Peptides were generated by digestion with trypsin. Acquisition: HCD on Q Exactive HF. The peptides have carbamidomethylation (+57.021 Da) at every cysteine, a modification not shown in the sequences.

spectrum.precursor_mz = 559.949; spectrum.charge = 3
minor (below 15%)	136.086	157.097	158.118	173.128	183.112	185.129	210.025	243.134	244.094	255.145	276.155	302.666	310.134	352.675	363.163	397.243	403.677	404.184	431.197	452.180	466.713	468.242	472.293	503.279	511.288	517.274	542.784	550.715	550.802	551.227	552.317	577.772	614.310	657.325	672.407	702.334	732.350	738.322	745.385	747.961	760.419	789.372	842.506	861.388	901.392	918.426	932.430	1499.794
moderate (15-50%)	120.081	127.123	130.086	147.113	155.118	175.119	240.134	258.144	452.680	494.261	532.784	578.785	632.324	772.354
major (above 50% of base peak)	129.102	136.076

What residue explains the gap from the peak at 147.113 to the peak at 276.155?
The match is glutamate (E): gap 129.042, residue mass 129.043.

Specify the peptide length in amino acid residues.
The peptide is 13 residues long.

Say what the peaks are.
a1 (127.123); y1-H2O (129.102); y1-NH3 (130.086); imm. Y (136.076); y1 (147.113); b1 (155.118); y2-H2O (258.144); y2 (276.155); b3 (397.243); b4-NH3 (494.261); y4 (503.279); b4 (511.288); y5-H2O (614.310); y5 (632.324); b5-NH3 (657.325); y6 (760.419); b6-NH3 (772.354); b6 (789.372); b7-NH3 (901.392); b7 (918.426)

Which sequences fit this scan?
1. [Delta:H(2)C(2)]-KLENYDEKENLEK	90%

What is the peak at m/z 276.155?
That peak, m/z 276.155, is y2: the last 2 residues (EK), charge 1+.